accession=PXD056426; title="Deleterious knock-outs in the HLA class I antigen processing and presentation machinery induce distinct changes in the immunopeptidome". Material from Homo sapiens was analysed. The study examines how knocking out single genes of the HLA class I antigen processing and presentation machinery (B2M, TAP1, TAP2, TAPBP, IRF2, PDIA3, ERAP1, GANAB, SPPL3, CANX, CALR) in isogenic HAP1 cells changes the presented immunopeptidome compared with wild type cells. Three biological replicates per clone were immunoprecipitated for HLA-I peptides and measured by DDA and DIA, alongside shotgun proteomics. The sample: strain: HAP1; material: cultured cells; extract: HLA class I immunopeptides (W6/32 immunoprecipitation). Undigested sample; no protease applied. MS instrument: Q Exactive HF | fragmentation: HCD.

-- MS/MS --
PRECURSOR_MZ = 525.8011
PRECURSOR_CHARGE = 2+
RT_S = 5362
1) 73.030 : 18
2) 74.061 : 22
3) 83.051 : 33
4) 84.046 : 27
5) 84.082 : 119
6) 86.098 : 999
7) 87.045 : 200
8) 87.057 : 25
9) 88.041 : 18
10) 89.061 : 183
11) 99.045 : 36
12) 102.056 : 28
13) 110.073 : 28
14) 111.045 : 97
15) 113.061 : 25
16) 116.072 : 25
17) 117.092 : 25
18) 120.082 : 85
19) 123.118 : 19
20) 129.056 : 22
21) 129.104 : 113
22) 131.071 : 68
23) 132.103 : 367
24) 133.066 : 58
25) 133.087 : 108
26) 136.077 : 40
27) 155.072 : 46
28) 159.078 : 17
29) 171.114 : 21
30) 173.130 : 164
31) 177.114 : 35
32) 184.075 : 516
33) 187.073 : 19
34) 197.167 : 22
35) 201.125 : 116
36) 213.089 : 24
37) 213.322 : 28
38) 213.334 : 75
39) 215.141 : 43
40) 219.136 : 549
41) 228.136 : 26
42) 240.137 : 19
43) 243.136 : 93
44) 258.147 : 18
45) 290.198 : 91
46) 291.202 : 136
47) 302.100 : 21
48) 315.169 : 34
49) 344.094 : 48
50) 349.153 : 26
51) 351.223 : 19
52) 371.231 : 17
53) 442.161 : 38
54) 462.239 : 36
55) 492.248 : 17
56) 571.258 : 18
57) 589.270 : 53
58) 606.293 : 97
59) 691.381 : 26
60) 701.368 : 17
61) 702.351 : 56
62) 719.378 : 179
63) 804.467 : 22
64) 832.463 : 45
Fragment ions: imm. E-H2O at 84.046 | imm. K-NH3 at 84.082 | imm. L/I at 86.098 | imm. N at 87.057 | imm. E at 102.056 | imm. F at 120.082 | y1 at 132.103 | y2-H2O at 201.125 | y2 at 219.136 | internal NL at 228.136 | b2-H2O at 240.137 | b2 at 258.147 | internal SNL at 315.169 | internal FSN at 349.153 | internal FSNL at 462.239 | b4 at 492.248 | b5-NH3 at 589.270 | b5 at 606.293 | a6 at 691.381 | b6-H2O at 701.368 | b6-NH3 at 702.351 | b6 at 719.378 | a7 at 804.467 | b7 at 832.463
Putative peptide: KEFSNLISL
Conf.: 0.99
Precursor error: +11.4 ppm
Intensity explained: 53%
Taxon: Homo sapiens
Residues whose order the peaks leave open: K1-E2, F3-S4